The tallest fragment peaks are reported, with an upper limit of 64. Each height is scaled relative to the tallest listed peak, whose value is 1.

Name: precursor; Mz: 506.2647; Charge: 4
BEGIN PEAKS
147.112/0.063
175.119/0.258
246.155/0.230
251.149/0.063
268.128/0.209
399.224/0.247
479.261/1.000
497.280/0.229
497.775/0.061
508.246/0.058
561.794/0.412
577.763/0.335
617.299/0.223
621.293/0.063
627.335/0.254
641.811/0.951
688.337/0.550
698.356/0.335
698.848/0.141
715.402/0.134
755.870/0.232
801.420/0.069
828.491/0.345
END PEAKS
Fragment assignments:
* 147.112 = y1
* 497.280 = y7(2+)
* 561.794 = y8(2+)
* 641.811 = y9(2+)
* 698.356 = y10(2+)
* 755.870 = y11(2+)
* 399.224 = b4
* 627.335 = b6
* 268.128 = b3-H2O
First choice: PSTLLDLC[+57.0215]EYREEIRK 90%
PTMs: carbamidomethylation on C8 | Mass error: +2.2 ppm | Intensity explained: 45% | Bond coverage: 7 of 15 | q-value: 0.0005 | Organism: Pseudomonas putida | Measured neutral mass: 2021.030 Da | Residues whose order the peaks leave open: P1-L4, Y10-R15

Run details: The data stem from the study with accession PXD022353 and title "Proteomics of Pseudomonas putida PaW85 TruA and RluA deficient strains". The biological source of the sample is Pseudomonas putida KT2440. Sample conditions: strain: PaW85 (KT2440 isogenic); material: whole cells; genotype: wild type; medium: M9 glucose + casamino acids; time: mid-log phase. Digestion: trypsin. Instrument = LTQ Orbitrap XL.